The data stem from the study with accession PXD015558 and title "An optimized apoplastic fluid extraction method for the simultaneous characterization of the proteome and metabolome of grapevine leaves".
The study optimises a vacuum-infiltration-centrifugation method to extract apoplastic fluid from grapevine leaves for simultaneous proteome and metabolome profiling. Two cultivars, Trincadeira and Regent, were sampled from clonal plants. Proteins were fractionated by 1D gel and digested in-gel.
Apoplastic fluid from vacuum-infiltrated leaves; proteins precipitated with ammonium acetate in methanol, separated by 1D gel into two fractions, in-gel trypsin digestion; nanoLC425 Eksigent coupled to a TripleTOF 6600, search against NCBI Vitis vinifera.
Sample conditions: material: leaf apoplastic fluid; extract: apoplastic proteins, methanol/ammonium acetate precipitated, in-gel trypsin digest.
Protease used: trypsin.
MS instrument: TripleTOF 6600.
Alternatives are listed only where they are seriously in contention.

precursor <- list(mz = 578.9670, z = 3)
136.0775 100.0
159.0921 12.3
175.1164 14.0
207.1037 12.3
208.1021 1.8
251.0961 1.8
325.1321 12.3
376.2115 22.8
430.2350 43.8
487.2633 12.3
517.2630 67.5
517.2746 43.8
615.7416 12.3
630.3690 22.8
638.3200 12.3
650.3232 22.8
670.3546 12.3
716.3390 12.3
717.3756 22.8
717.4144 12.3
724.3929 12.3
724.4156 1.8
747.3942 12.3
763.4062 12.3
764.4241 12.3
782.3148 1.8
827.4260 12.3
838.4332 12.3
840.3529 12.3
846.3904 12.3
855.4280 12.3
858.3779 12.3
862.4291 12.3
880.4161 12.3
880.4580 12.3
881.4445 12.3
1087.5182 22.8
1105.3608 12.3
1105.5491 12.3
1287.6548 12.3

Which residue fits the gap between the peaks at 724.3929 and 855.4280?
The difference is 131.0351, which corresponds to methionine (M), residue mass 131.0405.

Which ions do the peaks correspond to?
175.12 → y1
430.24 → y4
517.27 → y5
630.37 → y6
717.38 → y7
880.46 → y8
724.39 → b6
855.43 → b7
1105.55 → b9
207.10 → y4-NH3²⁺
862.43 → y8-H2O
838.43 → b7-NH3
1087.52 → b9-H2O
1287.65 → b11-H2O
827.43 → a7
251.10 → int(YS)
136.08 → imm Y

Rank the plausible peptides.
ELDRPIMYSLSPGTR
Confidence: confident, 99%
Runners-up: -

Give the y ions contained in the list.
y1, y4, y5, y6, y7 and y8.

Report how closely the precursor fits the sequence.
The calculated m/z is 578.9663, so the error is +1.2 ppm.

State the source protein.
Alpha-galactosidase (VitviT2T_000607, A0ABY9BDB9), residues 242 to 256; number of other genes with the same peptide: 3.